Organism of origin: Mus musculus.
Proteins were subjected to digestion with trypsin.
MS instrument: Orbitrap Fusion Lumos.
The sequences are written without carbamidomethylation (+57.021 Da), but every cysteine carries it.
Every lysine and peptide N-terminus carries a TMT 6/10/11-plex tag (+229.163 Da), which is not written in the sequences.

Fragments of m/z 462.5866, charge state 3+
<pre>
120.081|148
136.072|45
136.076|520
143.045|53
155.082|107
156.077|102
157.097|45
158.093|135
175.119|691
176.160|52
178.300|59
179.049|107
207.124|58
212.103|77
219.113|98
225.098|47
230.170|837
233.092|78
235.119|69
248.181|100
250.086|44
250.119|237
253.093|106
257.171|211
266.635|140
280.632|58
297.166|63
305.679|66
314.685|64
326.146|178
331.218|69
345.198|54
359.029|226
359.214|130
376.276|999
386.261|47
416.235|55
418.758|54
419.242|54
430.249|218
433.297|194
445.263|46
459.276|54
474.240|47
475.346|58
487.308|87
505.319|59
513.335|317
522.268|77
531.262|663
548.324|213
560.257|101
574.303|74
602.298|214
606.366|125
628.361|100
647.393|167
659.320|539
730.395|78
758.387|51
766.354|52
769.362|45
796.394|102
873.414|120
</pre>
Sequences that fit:
#1 EGDAGVDHK: 99%
PTMs: only the fixed ones
Mass error: +2.0 ppm
Explained intensity: 46%
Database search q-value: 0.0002
Protein: MKIAA4127 protein (Bltp3a, Q570Z6)
Neutral mass: 1384.738 Da
Identified fragments:
230.170  cleaved tag
257.171  y2²⁺
305.679  y3-H2O²⁺
314.685  y3²⁺
331.218  a1
359.214  b1
376.276  y1
416.235  b2
419.242  y6-H2O²⁺
513.335  y2
531.262  b3
574.303  a4
602.298  b4
628.361  y3
659.320  b5
730.395  a6
758.387  b6
873.414  b7